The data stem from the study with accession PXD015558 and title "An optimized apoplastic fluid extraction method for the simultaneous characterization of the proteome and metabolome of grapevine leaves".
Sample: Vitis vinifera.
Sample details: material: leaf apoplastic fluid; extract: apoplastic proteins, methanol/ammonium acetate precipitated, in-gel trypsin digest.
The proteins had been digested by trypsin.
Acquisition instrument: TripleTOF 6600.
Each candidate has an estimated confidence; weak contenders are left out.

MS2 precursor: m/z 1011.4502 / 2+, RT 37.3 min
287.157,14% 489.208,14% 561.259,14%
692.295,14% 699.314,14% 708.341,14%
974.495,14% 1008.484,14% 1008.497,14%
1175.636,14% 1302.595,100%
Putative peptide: GGSLQNYYMYHGGTNFGR
Confidence: tentative
Measured neutral mass: 2020.886 Da
Ion assignments: 708.341 -> y7+, 1008.484 -> y9+, 1302.595 -> y11+, 561.259 -> y10-H2O++